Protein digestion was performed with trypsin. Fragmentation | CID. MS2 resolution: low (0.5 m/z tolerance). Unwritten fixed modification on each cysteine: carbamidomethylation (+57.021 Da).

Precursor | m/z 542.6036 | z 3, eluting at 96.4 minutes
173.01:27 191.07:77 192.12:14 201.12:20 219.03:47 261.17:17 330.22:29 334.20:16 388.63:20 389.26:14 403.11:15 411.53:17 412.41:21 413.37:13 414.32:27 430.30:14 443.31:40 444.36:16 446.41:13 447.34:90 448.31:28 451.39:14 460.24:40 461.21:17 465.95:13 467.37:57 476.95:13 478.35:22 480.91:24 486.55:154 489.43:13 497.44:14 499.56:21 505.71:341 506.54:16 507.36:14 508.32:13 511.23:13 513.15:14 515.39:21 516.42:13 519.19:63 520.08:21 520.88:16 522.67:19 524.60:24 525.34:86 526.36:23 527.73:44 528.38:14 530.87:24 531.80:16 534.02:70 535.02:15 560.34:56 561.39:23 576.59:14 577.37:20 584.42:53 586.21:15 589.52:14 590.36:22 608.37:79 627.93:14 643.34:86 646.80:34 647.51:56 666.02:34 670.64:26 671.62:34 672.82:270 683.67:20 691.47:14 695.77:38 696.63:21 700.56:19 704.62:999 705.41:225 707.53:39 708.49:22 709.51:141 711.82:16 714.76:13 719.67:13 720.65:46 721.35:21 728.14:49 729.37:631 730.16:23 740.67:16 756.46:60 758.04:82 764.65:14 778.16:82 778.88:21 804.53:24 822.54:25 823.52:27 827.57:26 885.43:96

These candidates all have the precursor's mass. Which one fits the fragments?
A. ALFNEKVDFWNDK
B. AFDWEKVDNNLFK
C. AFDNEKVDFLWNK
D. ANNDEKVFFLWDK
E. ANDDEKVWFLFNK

Choice C, AFDNEKVDFLWNK. Ion matches (b and y): 9 for A, 11 for B, 23 for C, 7 for D and 9 for E.

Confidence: high, 99%
Fragment assignments: 201.12 (b2-H2O), 219.03 (b2), 447.34 (y3), 577.37 (b5), 704.62 (y11++), 707.53 (y5), 708.49 (y5 13C), 778.16 (y12++), 822.54 (y6)